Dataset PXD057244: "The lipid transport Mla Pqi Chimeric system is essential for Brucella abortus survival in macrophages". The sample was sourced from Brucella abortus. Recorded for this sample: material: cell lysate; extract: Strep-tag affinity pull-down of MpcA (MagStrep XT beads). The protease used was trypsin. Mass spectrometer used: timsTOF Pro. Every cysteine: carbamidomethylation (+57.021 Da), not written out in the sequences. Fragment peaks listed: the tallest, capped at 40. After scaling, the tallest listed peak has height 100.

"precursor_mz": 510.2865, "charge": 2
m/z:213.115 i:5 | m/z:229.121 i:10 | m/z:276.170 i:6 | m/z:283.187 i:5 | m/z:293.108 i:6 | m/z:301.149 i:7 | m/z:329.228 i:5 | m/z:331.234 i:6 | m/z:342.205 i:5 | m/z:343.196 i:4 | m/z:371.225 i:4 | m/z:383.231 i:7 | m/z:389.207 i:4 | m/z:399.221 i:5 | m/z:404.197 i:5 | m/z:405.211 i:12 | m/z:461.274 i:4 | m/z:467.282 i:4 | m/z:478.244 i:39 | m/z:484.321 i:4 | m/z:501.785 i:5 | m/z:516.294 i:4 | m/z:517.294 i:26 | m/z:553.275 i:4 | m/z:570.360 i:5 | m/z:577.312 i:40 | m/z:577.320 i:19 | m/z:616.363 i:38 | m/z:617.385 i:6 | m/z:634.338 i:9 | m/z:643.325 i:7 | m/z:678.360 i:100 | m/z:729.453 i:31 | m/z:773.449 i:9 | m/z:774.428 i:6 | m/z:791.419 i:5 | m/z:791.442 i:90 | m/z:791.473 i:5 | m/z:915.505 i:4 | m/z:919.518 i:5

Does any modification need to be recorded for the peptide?
None.

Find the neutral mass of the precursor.
First m/z − 1.00728, then × 2: 1018.558 Da.

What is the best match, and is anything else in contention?
DILTVMATR [90%]

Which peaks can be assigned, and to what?
276.170 = y2; 478.244 = y4; 577.312 = y5; 678.360 = y6; 791.442 = y7; 229.121 = b2; 342.205 = b3; 773.449 = y7-H2O; 774.428 = y7-NH3